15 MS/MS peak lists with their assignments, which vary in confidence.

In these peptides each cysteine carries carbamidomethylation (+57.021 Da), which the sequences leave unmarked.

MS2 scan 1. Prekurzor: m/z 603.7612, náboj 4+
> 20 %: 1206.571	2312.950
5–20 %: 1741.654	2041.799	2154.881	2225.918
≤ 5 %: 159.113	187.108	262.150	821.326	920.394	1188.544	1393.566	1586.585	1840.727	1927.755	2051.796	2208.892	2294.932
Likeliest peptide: none found

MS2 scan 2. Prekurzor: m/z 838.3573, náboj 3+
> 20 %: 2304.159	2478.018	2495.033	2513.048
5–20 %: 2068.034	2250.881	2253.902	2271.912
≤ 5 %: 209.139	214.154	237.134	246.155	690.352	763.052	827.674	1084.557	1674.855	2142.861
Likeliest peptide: QLEEEKNSLQEQQEEEEEAR and a calcium ion in place of two protons (+37.947 Da), position not fixed by the fragments [low, 40%]
Peak labels: 246.155 y2+ +AR | 2142.861 y17+ | 2271.912 y18+ +E | 2253.902 y18-H2O+ | 2250.881 b18-NH3+ | 214.154 a2+ | 2513.048 prec+

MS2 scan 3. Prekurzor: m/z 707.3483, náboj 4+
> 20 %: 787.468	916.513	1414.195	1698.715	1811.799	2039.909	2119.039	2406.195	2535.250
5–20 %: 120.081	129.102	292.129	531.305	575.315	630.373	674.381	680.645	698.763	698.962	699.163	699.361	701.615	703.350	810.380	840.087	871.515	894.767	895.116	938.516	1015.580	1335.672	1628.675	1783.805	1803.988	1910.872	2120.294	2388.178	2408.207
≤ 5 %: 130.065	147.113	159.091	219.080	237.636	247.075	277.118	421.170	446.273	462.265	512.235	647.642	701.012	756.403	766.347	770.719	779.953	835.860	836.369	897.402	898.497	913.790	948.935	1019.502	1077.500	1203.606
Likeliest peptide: SGFEPASLKEEVGEEAIVELVENGKK, carrying a calcium ion in place of two protons (+37.947 Da) at an undetermined site [high, 90%]
Peak labels: 147.113 y1+ +K | 446.273 y4+ +NGK | 575.315 y5+ +E | 674.381 y6+ +V | 787.468 y7+ +L | 916.513 y8+ +E | 1015.580 y9+ +V | 1019.502 y18++ | 2406.195 y22+ | 1203.606 y22++ | 2535.250 y23+ +E | 913.790 y25+++ +GF | 292.129 b3+ +SGF | 421.170 b4+ +E | 1698.715 b16+ | 1811.799 b17+ +I | 1910.872 b18+ +V | 2039.909 b19+ +E | 129.102 y1-H2O+ | 898.497 y8-H2O+ | 2388.178 y22-H2O+ | 897.402 b17-H2O++ | 1783.805 a17+ | 277.118 FE internal | 120.081 immonium F

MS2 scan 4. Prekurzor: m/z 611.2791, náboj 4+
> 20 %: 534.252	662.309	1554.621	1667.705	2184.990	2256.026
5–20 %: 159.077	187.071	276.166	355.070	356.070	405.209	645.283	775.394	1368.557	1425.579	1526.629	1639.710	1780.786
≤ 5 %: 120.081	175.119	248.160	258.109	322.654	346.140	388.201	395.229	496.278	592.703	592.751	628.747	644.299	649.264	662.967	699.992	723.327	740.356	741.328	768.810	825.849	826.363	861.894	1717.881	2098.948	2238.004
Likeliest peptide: DAASLESQLQDTQELLQEETR + a calcium ion in place of two protons (+37.947 Da) (site open) [high, 90%]
Peak labels: 175.119 y1+ +R | 276.166 y2+ +T | 405.209 y3+ +E | 534.252 y4+ +E | 662.309 y5+ +Q | 775.394 y6+ +L | 388.201 y6++ | 2184.990 y18+ | 2256.026 y19+ +A | 187.071 b2+ +DA | 258.109 b3+ +A | 1425.579 b13+ | 1554.621 b14+ +E | 1667.705 b15+ +L | 1780.786 b16+ +L | 644.299 y5-H2O+ | 645.283 y5-NH3+ | 322.654 y5-H2O++ | 2238.004 y19-H2O+ | 159.077 a2+ | 1526.629 a14+ | 1639.710 a15+

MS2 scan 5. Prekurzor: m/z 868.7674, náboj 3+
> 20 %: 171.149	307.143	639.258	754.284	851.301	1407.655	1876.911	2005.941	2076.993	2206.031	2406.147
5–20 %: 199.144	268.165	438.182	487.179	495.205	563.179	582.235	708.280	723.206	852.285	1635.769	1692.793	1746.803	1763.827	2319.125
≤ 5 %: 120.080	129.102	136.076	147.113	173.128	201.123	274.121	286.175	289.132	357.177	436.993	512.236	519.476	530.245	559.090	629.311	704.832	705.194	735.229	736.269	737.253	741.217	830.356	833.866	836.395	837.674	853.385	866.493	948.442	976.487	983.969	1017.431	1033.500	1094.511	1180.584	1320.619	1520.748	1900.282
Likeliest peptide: VVSLEAELQDISSQESKDEAS(+27.99)LAK [low, 55%]; or VVSLEAELQDISSQES(+27.99)KDEASLAK [very low, 25%]
Peak labels under the best match: 147.113 y1+ +K | 976.487 y9+ | 1320.619 y12+ +SQE | 1407.655 y13+ +S | 1520.748 y14+ +I | 1635.769 y15+ +D | 1763.827 y16+ +Q | 1876.911 y17+ +L | 2005.941 y18+ +E | 2076.993 y19+ +A | 2206.031 y20+ +E | 2319.125 y21+ +L | 2406.147 y22+ +S | 199.144 b2+ +VV | 286.175 b3+ +S | 129.102 y1-H2O+ | 201.123 y2-NH3+ | 629.311 y6-NH3+ | 1746.803 y16-NH3+ | 1094.511 y20-H2O++ | 268.165 b3-H2O+ | 171.149 a2+ | 357.177 LQD internal

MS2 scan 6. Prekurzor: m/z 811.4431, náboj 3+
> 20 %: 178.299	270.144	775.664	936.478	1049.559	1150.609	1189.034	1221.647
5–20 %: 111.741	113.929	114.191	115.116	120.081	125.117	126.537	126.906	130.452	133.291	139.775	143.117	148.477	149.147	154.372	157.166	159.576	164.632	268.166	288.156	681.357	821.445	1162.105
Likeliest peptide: LRLAPILCDGTATFVDLVPGFR at M+1 [very low, 25%]; or MRPWALAVTRWPPSAPVGQRR [very low, 20%]
Peak labels under the best match: 1049.559 y9+ | 1150.609 y10+ +T | 1221.647 y11+ +A | 681.357 y13-H2O++ | 120.081 immonium F

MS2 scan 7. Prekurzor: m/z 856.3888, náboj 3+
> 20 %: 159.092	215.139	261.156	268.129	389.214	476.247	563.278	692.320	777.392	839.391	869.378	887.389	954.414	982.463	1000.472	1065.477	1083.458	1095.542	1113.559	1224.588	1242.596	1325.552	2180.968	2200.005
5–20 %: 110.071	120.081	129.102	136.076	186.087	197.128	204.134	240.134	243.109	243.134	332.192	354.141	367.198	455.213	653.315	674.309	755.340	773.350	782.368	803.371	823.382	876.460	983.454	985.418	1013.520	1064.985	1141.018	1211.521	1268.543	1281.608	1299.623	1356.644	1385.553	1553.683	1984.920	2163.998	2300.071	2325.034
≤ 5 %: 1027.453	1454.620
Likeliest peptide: no peptide assigned

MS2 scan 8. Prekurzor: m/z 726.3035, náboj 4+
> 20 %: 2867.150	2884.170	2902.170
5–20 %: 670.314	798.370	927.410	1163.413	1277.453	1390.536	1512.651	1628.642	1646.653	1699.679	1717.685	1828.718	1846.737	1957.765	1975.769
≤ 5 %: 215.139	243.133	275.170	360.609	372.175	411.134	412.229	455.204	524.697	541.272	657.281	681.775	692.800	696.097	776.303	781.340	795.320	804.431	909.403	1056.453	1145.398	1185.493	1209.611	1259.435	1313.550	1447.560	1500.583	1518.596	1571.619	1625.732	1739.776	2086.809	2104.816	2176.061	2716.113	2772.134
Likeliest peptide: EGPGPEDTVQDNLGAAGAEEEQEEHQK plus a calcium ion in place of two protons (+37.947 Da), site not determined [high, 90%]
Peak labels: 275.170 y2+ +QK | 412.229 y3+ +H | 541.272 y4+ +E | 670.314 y5+ +E | 798.370 y6+ +Q | 927.410 y7+ +E | 1056.453 y8+ +E | 1185.493 y9+ +E | 1313.550 y11+ +GA | 657.281 y11++ | 692.800 y12++ +A | 1512.651 y14+ +GA | 1625.732 y15+ +L | 1739.776 y16+ +N | 2716.113 y25+ | 1163.413 b11+ | 1277.453 b12+ +N | 1390.536 b13+ +L | 1447.560 b14+ +G | 1518.596 b15+ +A | 1646.653 b17+ +AG | 1717.685 b18+ +A | 1846.737 b19+ +E | 1975.769 b20+ +E | 2104.816 b21+ +E | 781.340 y6-NH3+ | 909.403 y7-H2O+ | 455.204 y7-H2O++ | 1145.398 b11-H2O+ | 1259.435 b12-H2O+ | 1500.583 b15-H2O+ | 1571.619 b16-H2O+ | 1628.642 b17-H2O+ | 1699.679 b18-H2O+ | 1828.718 b19-H2O+ | 1957.765 b20-H2O+ | 2086.809 b21-H2O+ | 2902.170 prec+

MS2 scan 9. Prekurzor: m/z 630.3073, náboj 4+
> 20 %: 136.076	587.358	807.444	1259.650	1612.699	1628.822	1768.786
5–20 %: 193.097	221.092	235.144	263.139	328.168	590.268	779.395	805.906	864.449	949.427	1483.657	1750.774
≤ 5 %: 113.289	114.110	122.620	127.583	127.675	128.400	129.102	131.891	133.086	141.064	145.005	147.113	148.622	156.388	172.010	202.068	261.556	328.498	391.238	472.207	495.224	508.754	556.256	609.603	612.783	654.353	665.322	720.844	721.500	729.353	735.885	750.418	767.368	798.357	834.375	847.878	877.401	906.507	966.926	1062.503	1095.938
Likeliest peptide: GYVKDVDDGLQAAEEVGYPVMIK with a sodium ion in place of a proton (+21.982 Da) (unlocalised) [low, 40%]
Peak labels: 147.113 y1+ +K | 391.238 y3+ +MI | 587.358 y5+ +PV | 750.418 y6+ +Y | 807.444 y7+ +G | 906.507 y8+ +V | 221.092 b2+ +GY | 949.427 b9+ | 1062.503 b10+ +L | 1483.657 b14+ | 1612.699 b15+ +E | 1768.786 b17+ +VG | 129.102 y1-H2O+ | 798.357 b15-NH3++ | 847.878 b16-NH3++ | 1750.774 b17-H2O+ | 193.097 a2+ | 235.144 YV-CO internal | 263.139 YV internal | 328.168 PVM internal | 136.076 immonium Y

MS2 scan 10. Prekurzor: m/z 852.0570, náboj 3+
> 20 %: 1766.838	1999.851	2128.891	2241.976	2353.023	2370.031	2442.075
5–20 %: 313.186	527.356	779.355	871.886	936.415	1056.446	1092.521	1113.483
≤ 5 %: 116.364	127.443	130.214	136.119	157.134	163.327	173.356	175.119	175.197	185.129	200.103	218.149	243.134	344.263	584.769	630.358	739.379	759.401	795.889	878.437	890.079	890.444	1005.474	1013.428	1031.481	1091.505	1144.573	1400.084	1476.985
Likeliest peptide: IAQLEEELEEEQSNMELLNDR + a sodium ion in place of a proton (+21.982 Da) (site open) [low, 40%]
Peak labels: 175.119 y1+ +R | 630.358 y5+ | 759.401 y6+ +E | 890.444 y7+ +M | 1091.505 y9+ +SN | 1999.851 y16+ | 2128.891 y17+ +E | 2241.976 y18+ +L | 2370.031 y19+ +Q | 185.129 b2+ +IA | 313.186 b3+ +Q | 1056.446 y17-NH3++ | 2353.023 y19-NH3+ | 157.134 a2+ | 200.103 AQ internal | 243.134 LE internal

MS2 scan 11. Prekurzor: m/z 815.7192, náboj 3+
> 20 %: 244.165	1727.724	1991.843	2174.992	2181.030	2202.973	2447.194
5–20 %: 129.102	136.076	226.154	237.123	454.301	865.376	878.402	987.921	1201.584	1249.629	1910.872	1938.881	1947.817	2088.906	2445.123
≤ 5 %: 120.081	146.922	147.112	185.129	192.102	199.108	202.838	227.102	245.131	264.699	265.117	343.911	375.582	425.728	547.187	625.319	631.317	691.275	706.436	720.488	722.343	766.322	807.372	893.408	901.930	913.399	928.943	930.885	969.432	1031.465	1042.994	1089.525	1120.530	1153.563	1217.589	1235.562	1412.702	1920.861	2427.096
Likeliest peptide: unassigned

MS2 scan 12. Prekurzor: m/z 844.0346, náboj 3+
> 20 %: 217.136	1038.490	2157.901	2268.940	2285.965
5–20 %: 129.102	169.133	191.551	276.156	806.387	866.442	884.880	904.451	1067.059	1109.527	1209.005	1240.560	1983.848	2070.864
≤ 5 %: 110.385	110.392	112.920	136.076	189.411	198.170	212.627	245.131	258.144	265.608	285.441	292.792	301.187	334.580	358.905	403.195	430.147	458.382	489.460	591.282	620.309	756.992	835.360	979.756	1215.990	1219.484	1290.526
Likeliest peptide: IMQSSSEVGYDAMAGDFVNMVEK and a sodium ion in place of a proton (+21.982 Da), position not fixed by the fragments [high, 90%]
Peak labels: 276.156 y2+ +EK | 620.309 y5+ +NMV | 866.442 y7+ +FV | 1038.490 y9+ +GD | 1109.527 y10+ +A | 1240.560 y11+ +M | 1983.848 y18+ | 2070.864 y19+ +S | 2157.901 y20+ +S | 2285.965 y21+ +Q | 1209.005 y22++ +M | 245.131 b2+ +IM | 1219.484 b11+ | 1290.526 b12+ +A | 129.102 y1-H2O+ | 258.144 y2-H2O+ | 2268.940 y21-NH3+ | 217.136 a2+ | 136.076 immonium Y

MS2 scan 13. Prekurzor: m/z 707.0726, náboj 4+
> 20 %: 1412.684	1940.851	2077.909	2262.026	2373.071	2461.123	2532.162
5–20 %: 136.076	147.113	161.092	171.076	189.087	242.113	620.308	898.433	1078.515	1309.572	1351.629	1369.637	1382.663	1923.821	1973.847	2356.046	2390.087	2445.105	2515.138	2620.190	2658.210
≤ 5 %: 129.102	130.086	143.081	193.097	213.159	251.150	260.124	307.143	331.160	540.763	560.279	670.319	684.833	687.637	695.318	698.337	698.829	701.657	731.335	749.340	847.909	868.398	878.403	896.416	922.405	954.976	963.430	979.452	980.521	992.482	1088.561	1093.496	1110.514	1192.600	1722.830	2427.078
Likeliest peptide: no confident match

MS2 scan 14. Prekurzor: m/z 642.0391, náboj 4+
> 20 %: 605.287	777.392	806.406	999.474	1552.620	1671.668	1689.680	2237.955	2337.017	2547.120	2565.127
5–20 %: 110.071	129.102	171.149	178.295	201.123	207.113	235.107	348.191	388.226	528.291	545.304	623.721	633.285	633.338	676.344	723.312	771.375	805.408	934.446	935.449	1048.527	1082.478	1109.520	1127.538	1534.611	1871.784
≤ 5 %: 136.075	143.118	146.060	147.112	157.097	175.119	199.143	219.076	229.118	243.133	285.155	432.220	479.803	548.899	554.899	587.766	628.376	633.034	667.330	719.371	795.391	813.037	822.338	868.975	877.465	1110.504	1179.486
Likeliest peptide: EVVAGSHELGQDYEHVTMLQER with a calcium ion in place of two protons (+37.947 Da); the site is not settled [low, 40%]
Peak labels: 175.119 y1+ +R | 432.220 y3+ +QE | 545.304 y4+ +L | 676.344 y5+ +M | 777.392 y6+ +T | 822.338 y13++ | 2237.955 y19+ | 2337.017 y20+ +V | 229.118 b2+ +EV | 1552.620 b14+ | 1689.680 b15+ +H | 1534.611 b14-H2O+ | 1671.668 b15-H2O+ | 1871.784 b17-H2O+ | 201.123 a2+ | 2565.127 prec+ | 110.071 immonium H | 136.075 immonium Y

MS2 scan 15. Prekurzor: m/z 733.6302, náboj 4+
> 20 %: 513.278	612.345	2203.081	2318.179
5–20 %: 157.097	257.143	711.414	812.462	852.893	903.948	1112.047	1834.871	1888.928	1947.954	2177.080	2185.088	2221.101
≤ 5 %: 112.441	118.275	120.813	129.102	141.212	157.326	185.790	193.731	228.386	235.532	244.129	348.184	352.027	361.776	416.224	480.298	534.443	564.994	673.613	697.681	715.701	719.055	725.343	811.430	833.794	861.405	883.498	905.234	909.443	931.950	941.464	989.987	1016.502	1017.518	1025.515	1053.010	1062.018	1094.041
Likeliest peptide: VGSAADIPINISETDLSLLTATVVPPSGR and a calcium ion in place of two protons (+37.947 Da), position not fixed by the fragments [low, 40%]
Peak labels: 416.224 y4+ | 513.278 y5+ +P | 257.143 y5++ | 612.345 y6+ +V | 711.414 y7+ +V | 812.462 y8+ +T | 883.498 y9+ +A | 2318.179 y22+ | 157.097 b2+ +VG | 244.129 b3+ +S | 1834.871 b18+ | 1947.954 b19+ +L | 2221.101 b22+ +TAT | 2203.081 b22-H2O+ | 129.102 a2+

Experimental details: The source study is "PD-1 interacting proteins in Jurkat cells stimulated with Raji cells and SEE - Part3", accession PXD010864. Source organism: Homo sapiens. Affinity purification-mass spectrometry of Twin-Strep-tagged PD-1 expressed in Jurkat T cells to define the PD-1 interactome after contact with Raji B cells, with or without PD-L1 and the superantigen SEE. Cells were lysed before or 2 and 5 min after contact, with untagged PD-1 Jurkat cells as specificity controls, in three biological replicates. The runs here are peak lists from data-dependent runs used for spectral library building. Proteolysis: trypsin. Spectrometer: Orbitrap Fusion Lumos. Charge deconvolution was applied to those fragments whose charge was readable.